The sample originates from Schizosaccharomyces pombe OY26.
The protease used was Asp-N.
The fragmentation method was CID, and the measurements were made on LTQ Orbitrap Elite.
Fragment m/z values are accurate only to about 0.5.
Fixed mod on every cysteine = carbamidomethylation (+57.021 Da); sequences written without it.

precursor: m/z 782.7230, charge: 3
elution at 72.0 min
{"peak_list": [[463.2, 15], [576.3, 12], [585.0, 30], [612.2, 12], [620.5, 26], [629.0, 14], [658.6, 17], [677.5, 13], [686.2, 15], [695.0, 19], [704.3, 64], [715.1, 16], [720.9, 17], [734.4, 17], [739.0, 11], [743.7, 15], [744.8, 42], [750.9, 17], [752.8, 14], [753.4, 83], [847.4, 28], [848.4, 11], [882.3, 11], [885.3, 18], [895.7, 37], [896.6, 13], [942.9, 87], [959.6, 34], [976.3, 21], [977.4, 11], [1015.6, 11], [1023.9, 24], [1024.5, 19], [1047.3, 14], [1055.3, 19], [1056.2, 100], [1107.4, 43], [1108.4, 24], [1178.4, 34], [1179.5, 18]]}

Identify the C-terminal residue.
Alanine (A)

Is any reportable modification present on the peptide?
No, none.

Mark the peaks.
y4 (463.2), y6 +RD (734.4), y7 +L (847.4), y8 +E (976.3), y9 +M (1107.4), y10 +A (1178.4), y11 2+ +H (658.6), y15 2+ (895.7), y16 2+ +K (959.6), y17 2+ +E (1023.9), y18 3+ +I (720.9), b10 2+ (585.0), b11 2+ +A (620.5), b12 2+ +M (686.2), b16 2+ (942.9), b18 2+ +PE (1055.3), b18 3+ (704.3), y7 isotope (848.4), y8 isotope (977.4), y9 isotope (1108.4), y10 isotope (1179.5)

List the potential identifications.
  DAIEKKQFAHAMELRDPEFA - 99%